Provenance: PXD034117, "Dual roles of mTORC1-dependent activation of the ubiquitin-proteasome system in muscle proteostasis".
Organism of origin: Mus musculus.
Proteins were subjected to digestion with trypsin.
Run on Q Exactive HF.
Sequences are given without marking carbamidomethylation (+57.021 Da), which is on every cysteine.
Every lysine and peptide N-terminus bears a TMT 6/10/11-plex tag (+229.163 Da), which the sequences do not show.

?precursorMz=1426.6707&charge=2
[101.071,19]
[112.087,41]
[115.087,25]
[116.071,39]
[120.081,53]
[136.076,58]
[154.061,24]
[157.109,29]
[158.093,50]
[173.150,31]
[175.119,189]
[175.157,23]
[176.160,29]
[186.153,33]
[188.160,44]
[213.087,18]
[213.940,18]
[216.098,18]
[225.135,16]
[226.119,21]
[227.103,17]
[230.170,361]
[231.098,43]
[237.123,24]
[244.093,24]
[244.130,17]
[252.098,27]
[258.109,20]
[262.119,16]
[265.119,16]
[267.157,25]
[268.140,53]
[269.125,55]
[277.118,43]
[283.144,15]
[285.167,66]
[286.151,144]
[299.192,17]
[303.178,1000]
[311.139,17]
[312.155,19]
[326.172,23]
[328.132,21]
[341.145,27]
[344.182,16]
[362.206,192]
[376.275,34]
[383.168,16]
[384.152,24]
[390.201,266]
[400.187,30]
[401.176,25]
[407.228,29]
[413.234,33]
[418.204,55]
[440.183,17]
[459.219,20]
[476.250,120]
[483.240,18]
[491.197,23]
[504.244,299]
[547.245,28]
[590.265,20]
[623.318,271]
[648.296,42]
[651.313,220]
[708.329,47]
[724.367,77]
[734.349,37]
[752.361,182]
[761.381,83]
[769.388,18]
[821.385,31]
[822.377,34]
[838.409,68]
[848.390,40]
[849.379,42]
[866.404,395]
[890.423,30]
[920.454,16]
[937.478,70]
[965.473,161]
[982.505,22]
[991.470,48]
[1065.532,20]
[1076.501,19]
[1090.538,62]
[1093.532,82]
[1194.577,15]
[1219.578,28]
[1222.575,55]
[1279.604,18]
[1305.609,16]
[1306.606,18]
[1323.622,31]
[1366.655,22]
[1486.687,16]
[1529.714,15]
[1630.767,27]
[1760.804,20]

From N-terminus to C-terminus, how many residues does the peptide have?
Residue count: 21.

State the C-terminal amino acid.
Residue: arginine (R).

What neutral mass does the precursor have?
2851.327 Da, which is the difference m/z − 1.00728 multiplied by 2.

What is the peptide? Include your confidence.
#1 CNFTNVQETYFEVTELTEDQR | confident

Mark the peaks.
imm Q (101.071), imm R-NH3 (112.087), imm F (120.081), imm Y (136.076), y1-H2O (157.109), y1-NH3 (158.093), y1 (175.119), ET-H2O internal (213.087), TN internal (216.098), tag ion (230.170), ET internal (231.098), TY-CO internal (237.123), DQ internal (244.093), QE internal (258.109), NF internal (262.119), TY internal (265.119), FE internal (277.118), YF-CO internal (283.144), y2-H2O (285.167), y2-NH3 (286.151), y2 (303.178), YF internal (311.139), TEL-H2O internal (326.172), TEL internal (344.182), a1 (362.206), b1 (390.201), y3-NH3 (401.176), y3 (418.204), YFE internal (440.183), a2 (476.250), b2 (504.244), y4 (547.245), a3 (623.318), y5 (648.296), b3 (651.313), a4 (724.367), b4-H2O (734.349), b4 (752.361), y6 (761.381), a5 (838.409), b5-H2O (848.390), b5-NH3 (849.379), b5 (866.404), y7 (890.423), a6 (937.478), b6 (965.473), y8 (991.470), a7 (1065.532), b7-NH3 (1076.501), y9 (1090.538), b7 (1093.532), a8 (1194.577), y10 (1219.578), b8 (1222.575), b9-H2O (1305.609), b9-NH3 (1306.606), b9 (1323.622), y11 (1366.655), b10 (1486.687), y12 (1529.714), y13 (1630.767)

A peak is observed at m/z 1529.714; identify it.
mz=1529.714; ion=y12; description=the last 12 residues (YFEVTELTEDQR), charge 1+

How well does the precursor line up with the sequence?
+3.3 ppm, based on a calculated m/z of 1426.6659.

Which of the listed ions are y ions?
y1, y2, y3, y4, y5, y6, y7, y8, y9, y10, y11, y12 and y13.

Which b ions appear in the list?
b1, b2, b3, b4, b5, b6, b7, b8, b9 and b10.